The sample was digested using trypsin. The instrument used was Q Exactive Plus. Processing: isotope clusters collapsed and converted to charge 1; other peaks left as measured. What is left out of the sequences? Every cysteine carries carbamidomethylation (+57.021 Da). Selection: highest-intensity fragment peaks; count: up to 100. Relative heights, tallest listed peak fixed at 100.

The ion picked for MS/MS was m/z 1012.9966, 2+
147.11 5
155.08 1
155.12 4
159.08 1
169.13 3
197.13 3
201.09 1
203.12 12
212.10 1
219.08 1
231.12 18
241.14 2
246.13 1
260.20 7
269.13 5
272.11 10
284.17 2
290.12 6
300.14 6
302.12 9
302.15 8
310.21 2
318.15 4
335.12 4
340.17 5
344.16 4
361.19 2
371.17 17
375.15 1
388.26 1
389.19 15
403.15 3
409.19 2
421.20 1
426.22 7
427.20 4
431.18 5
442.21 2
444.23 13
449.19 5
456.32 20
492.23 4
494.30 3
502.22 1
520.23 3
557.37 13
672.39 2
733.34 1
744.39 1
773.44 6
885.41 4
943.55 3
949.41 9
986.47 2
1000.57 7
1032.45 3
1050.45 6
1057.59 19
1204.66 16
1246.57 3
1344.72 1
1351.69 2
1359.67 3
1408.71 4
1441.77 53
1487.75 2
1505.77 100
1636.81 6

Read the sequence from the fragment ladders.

Precursor: m/z 1012.9966; charge: 2+; neutral mass: 2023.979 Da.

y ladder as read from the C-terminus, with water plus a proton (19.018) as the base:
y1 147.11: +128.09 = K
y2 260.20: +113.09 = L/I
y4 456.32: +196.12 = maybe P + V; order not shown
y5 557.37: +101.05 = T
y6 672.39: +115.02 = D
y7 773.44: +101.05 = T
y9 943.55: +170.11 = maybe A + V, or G + L/I; order not shown
y10 1000.57: +57.02 = G
y11 1057.59: +57.02 = G
y12 1204.66: +147.07 = F
y13 1351.69: +147.03 = M(+15.99)
y14 1408.71: +57.02 = G
y15 1505.77: +97.06 = P
y16 1636.81: +131.04 = M
MH+ - last y ion: 388.18 = a gap of unknown composition

In the b series, reading runs from the N-terminus and begins at a proton (1.007):
b2 231.12: +230.11 = maybe M + V; order not shown
b3 302.15: +71.03 = A
b4 389.19: +87.04 = S
b5 520.23: +131.04 = M

Result: [230.11 Da]ASMPGM(+15.99)FGG[170.11 Da]TDT[196.12 Da]LK, incomplete where a mass is shown. Any L could be I.

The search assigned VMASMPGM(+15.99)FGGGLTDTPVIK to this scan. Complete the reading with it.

230.11 Da is VM, whose residues add up to 230.109.
170.11 Da is GL, whose residues add up to 170.106.
196.12 Da is PV, whose residues add up to 196.121.
Its calculated mass is 2023.978 Da, and the precursor gives 2023.979.

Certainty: very high, 99%
Interpreted peaks: y1 147.11; internal-PG 155.08; internal-AS 159.08; internal-PV-CO 169.13; internal-PV 197.13; a2 203.12; internal-SM 219.08; b2 231.12; y2 260.20; internal-MAS-H2O 272.11; internal-MAS 290.12; internal-PGM(+15.99) 302.12; b3 302.15; internal-PVI 310.21; a4 361.19; b4-H2O 371.17; b4 389.19; internal-PGM(+15.99)F 449.19; y4 456.32; a5 492.23; b5-H2O 502.22; b5 520.23; y5 557.37; y6 672.39; y15-H2O++ 744.39; y7 773.44; y9 943.55; y10 1000.57; y11 1057.59; y12 1204.66; y14-CH4SO 1344.72; y13 1351.69; y14 1408.71; y15-CH4SO 1441.77; y15-H2O 1487.75; y15 1505.77; y16 1636.81